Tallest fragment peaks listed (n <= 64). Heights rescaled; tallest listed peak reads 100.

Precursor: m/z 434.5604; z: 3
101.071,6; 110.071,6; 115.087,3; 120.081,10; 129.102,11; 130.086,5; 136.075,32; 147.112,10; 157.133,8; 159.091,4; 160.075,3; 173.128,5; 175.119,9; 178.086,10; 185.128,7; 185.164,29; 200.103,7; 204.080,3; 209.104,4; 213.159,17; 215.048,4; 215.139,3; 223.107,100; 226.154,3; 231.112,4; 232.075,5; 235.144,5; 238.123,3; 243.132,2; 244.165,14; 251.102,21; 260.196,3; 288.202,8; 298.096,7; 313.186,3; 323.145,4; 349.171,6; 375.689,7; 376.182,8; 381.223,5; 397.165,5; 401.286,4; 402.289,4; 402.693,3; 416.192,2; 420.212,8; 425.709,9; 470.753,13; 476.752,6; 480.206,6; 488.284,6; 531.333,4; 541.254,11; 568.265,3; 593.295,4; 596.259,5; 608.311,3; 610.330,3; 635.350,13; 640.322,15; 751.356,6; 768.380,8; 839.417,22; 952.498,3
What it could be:
1. SYVLAQVC[+57.0215]HPK	99%
Calculated monoisotopic mass: 1300.6598 Da
Matched intensity: 67%
Bond coverage: 9 of 10
Organism: Homo sapiens
Measured neutral mass: 1300.659 Da
Order taken from the database: S1-Y2
Assignments:
101.071,6 <imm Q>; 110.071,6 <imm H>; 115.087,3 <?>; 120.081,10 <?>; 129.102,11 <y1-H2O>; 130.086,5 <y1-NH3>; 136.075,32 <imm Y>; 147.112,10 <y1>; 157.133,8 <LA-CO internal>; 159.091,4 <?>; 160.075,3 <?>; 173.128,5 <?>; 175.119,9 <?>; 178.086,10 <?>; 185.128,7 <LA internal>; 185.164,29 <VL-CO internal>; 200.103,7 <AQ internal>; 204.080,3 <?>; 209.104,4 <?>; 213.159,17 <VL internal>; 215.048,4 <?>; 215.139,3 <?>; 223.107,100 <a2>; 226.154,3 <y2-H2O>; 231.112,4 <?>; 232.075,5 <?>; 235.144,5 <?>; 238.123,3 <?>; 243.132,2 <?>; 244.165,14 <y2>; 251.102,21 <b2>; 260.196,3 <?>; 288.202,8 <?>; 298.096,7 <C[+57.0215]H internal>; 313.186,3 <LAQ internal>; 323.145,4 <?>; 349.171,6 <?>; 375.689,7 <?>; 376.182,8 <y6-NH3++>; 381.223,5 <y3>; 397.165,5 <VC[+57.0215]H internal>; 401.286,4 <?>; 402.289,4 <?>; 402.693,3 <?>; 416.192,2 <?>; 420.212,8 <y7++>; 425.709,9 <?>; 470.753,13 <?>; 476.752,6 <y8++>; 480.206,6 <?>; 488.284,6 <?>; 531.333,4 <?>; 541.254,11 <y4>; 568.265,3 <?>; 593.295,4 <?>; 596.259,5 <?>; 608.311,3 <?>; 610.330,3 <?>; 635.350,13 <?>; 640.322,15 <y5>; 751.356,6 <y6-NH3>; 768.380,8 <y6>; 839.417,22 <y7>; 952.498,3 <y8>

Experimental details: The origin of the sample is Homo sapiens. The experiment used HCD for fragmentation.